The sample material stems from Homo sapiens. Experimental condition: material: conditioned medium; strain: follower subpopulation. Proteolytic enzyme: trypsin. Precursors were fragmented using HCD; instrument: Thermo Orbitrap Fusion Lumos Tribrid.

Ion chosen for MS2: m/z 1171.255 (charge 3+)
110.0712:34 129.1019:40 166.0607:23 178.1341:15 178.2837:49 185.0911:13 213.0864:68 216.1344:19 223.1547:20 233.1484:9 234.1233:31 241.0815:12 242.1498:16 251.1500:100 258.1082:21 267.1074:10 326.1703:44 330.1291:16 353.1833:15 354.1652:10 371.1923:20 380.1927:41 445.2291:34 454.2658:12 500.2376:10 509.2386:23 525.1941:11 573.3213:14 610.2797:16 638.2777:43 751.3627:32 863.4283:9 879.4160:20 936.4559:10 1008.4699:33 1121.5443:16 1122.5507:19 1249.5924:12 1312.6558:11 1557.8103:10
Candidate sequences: {"LHEEEIQELQAQIQEQHVQIDVDVSKPDLT": 0.90}
Mods: none
Matched intensity: 79%
Bonds covered: 12 of 29
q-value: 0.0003
Protein: Vimentin (VIM, P08670)
Neutral mass: 3510.743 Da
Cleavage: one end was not made by the enzyme
Matched peaks: 110.0712 [imm. H] | 185.0911 [int PD-CO] | 213.0864 [int PD] | 216.1344 [int SK] | 223.1547 [a2] | 233.1484 [y2] | 242.1498 [int IQ] | 251.1500 [b2] | 258.1082 [int QE] | 267.1074 [int HE] | 326.1703 [int PDL] | 330.1291 [int DVD] | 353.1833 [int EIQ-H2O] | 371.1923 [int EIQ] | 380.1927 [b3] | 445.2291 [y4] | 454.2658 [int KPDL] | 500.2376 [int EEIQ] | 509.2386 [b4] | 525.1941 [int HEEE] | 573.3213 [y5] | 610.2797 [a5] | 638.2777 [b5] | 751.3627 [b6] | 879.4160 [b7] | 1008.4699 [b8] | 1121.5443 [b9] | 1122.5507 [b9 iso1] | 1249.5924 [b10] | 1312.6558 [y12-NH3] | 1557.8103 [y27-H2O(2+)]